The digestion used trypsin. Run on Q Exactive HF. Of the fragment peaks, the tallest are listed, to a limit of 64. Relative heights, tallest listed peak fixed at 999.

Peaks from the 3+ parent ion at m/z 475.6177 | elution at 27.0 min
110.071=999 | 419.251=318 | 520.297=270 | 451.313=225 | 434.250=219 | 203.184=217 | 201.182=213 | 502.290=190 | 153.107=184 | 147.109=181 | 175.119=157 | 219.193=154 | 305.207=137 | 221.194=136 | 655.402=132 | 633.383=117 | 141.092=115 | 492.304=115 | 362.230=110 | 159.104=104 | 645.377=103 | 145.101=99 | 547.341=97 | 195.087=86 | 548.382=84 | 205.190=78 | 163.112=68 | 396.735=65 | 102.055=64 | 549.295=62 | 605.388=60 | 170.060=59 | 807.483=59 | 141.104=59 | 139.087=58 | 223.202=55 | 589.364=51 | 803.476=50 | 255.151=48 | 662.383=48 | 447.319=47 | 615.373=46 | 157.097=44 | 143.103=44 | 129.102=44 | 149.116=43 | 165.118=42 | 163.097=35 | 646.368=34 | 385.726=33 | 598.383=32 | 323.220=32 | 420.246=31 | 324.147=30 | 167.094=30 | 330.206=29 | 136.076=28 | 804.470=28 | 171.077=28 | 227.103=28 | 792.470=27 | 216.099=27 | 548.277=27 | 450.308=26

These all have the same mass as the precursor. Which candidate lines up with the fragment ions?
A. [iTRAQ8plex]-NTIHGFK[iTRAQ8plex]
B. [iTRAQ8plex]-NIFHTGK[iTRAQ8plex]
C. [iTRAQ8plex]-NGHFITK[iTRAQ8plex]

[iTRAQ8plex]-NTIHGFK[iTRAQ8plex], choice A. The matched b and y ions number 9 for A, 2 for B and 2 for C.

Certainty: 0.99
What each peak is: 110.07 (Imm-H); 195.09 (internal-HG); 385.73 (b4++); 396.74 (y4++); 419.25 (b1); 451.31 (y1); 492.30 (a2); 502.29 (b2-H2O); 520.30 (b2); 598.38 (y2); 605.39 (a3); 615.37 (b3-H2O); 633.38 (b3); 655.40 (y3); 792.47 (y4)